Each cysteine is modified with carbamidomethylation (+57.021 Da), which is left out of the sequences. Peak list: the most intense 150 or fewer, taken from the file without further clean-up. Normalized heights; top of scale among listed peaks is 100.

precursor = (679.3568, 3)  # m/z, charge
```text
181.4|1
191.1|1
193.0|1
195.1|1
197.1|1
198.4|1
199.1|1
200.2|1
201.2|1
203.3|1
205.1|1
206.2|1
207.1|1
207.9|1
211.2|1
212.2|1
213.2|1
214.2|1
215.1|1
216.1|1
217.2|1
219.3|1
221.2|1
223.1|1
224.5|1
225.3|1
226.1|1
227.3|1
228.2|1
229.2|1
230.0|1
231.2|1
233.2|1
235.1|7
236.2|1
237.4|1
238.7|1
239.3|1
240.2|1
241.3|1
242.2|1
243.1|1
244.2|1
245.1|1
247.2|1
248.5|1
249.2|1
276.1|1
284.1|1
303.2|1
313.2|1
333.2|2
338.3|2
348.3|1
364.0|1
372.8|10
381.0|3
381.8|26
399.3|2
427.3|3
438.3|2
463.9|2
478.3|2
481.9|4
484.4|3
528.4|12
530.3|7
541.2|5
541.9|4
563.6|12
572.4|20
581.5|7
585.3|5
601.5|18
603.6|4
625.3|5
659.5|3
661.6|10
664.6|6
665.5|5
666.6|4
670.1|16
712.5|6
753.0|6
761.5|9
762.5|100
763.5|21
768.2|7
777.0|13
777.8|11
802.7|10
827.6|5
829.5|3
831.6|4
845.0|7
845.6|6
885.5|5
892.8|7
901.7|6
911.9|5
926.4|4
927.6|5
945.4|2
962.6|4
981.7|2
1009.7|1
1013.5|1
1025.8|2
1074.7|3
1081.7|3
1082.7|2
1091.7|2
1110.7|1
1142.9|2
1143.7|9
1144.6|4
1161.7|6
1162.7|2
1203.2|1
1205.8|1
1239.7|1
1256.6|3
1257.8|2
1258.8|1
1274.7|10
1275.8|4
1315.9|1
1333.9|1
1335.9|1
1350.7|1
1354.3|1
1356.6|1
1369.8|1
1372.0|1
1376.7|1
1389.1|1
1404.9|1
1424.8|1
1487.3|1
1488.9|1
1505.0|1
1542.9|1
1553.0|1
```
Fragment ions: 427.3 y3 +IER[+10.0083] | 528.4 y4 +T | 762.5 y6 +PH | 381.8 y6^2+ | 438.3 y7^2+ +I | 962.6 y8 +S | 481.9 y8^2+ | 603.6 y10^2+ +NE | 712.5 y12^2+ +AF | 777.0 y13^2+ +E | 845.0 y14^2+ +K[+8.0142] | 901.7 y15^2+ +L | 601.5 y15^3+ | 235.1 b2 +YA | 484.4 b4 +LK[+8.0142] | 831.6 b7 +EAF | 1074.7 b9 +NE | 1161.7 b10 +S | 581.5 b10^2+ | 1274.7 b11 +I | 927.6 b8-18 | 1143.7 b10-18 | 572.4 b10-18^2+ | 1256.6 b11-18 | 763.5 y6 M+1 | 1162.7 b10 M+1 | 1257.8 b11-18 M+1 | 1275.8 b11 M+1
Candidates:
- YALK[+8.0142]EAFNESIPHTIER[+10.0083], 50%
- YALK[+8.0142]EAFNESIPHTLER[+10.0083], 50%
Measured neutral mass: 2035.049 Da

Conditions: The analysed material came from Staphylococcus aureus subsp. aureus str. Newman. Sample details: strain: Newman; material: cells; medium: chemically defined medium without methionine; treatment: methionine addition after methionine deprivation; dose: 10 mM methionine. Protease for the digest: trypsin. Fragments were measured at unit resolution, so match them within 0.5 m/z.